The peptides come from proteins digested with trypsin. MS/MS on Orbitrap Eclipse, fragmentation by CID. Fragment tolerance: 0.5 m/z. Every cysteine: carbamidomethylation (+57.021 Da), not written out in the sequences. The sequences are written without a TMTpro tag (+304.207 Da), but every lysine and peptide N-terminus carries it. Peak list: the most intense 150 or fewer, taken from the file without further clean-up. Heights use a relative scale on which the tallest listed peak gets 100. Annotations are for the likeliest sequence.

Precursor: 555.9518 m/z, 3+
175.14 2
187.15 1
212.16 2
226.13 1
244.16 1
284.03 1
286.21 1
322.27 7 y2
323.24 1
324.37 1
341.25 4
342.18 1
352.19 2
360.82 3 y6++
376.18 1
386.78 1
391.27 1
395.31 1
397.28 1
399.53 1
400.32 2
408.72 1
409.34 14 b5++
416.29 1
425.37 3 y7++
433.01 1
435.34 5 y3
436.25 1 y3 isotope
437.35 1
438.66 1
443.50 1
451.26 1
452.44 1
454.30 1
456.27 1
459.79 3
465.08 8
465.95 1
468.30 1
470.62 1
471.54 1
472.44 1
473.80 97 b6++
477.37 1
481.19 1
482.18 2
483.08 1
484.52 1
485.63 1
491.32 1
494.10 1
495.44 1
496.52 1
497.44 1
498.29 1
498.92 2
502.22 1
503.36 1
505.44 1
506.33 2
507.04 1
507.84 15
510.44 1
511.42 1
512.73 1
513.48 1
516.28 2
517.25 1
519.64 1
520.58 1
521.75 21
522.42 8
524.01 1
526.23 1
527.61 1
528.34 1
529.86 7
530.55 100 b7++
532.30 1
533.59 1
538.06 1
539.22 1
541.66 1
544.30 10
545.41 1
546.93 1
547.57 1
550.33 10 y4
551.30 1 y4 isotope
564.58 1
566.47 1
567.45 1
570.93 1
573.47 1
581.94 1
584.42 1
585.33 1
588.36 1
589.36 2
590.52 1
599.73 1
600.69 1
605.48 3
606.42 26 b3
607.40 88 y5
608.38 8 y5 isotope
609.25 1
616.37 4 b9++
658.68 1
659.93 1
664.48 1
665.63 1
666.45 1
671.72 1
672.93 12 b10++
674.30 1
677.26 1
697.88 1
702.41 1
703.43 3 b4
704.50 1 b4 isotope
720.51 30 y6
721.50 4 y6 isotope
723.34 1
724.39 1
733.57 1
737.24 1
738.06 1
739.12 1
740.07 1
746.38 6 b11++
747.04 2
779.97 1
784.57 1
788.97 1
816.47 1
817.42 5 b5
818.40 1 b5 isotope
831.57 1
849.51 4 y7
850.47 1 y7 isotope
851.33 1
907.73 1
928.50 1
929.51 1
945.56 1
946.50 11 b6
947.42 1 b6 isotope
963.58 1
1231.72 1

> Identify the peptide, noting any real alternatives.
ADDPNELGDLFR 99%

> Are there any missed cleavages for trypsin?
Missed cleavages: none.

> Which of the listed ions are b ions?
b3, b4, b5, b6, b7, b9, b10 and b11.